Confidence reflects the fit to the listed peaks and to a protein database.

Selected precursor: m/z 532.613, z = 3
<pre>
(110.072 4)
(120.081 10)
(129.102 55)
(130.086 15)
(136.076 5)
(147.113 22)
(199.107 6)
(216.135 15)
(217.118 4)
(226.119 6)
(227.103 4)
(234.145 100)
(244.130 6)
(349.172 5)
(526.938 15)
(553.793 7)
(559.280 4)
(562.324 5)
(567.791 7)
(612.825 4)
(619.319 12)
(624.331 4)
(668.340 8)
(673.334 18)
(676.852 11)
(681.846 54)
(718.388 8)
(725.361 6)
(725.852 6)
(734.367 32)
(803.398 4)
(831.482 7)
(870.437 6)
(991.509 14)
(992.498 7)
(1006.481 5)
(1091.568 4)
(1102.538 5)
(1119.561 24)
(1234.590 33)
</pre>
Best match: KDQC(+57.02)LVRSFIDSK - high
Mods: carbamidomethylation on C4; Chemical formula: C68H114N20O22S; Backbone bonds with an ion: 7 of 12; Protein match: AT-rich interactive domain-containing protein 4A (ARID4A, P29374); Position in protein: 208-220; Measured neutral mass: 1594.817 Da; Order taken from the database: C4-F9
Matched peaks:
<pre>
(110.072 4) n/a
(120.081 10) imm F
(129.102 55) y1-H2O
(130.086 15) y1-NH3
(136.076 5) n/a
(147.113 22) y1
(199.107 6) n/a
(216.135 15) a2
(217.118 4) y2-NH3
(226.119 6) b2-H2O
(227.103 4) b2-NH3
(234.145 100) y2
(244.130 6) b2
(349.172 5) y3
(526.938 15) precursor-NH3+++
(553.793 7) n/a
(559.280 4) b9-NH3++
(562.324 5) n/a
(567.791 7) b9++
(612.825 4) y10++
(619.319 12) n/a
(624.331 4) b10++
(668.340 8) y11-NH3++
(673.334 18) b11-NH3++
(676.852 11) y11++
(681.846 54) b11++
(718.388 8) n/a
(725.361 6) b12++
(725.852 6) y12-NH3++
(734.367 32) y12++
(803.398 4) n/a
(831.482 7) n/a
(870.437 6) n/a
(991.509 14) n/a
(992.498 7) n/a
(1006.481 5) n/a
(1091.568 4) n/a
(1102.538 5) n/a
(1119.561 24) n/a
(1234.590 33) n/a
</pre>

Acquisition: Source species: Homo sapiens. Experimental condition: strain: U2OS; treatment: untreated; time: 0 h; extract: His10-SUMO-2 conjugate purification (denaturing). Protease used: trypsin. Fragment ions were generated by HCD.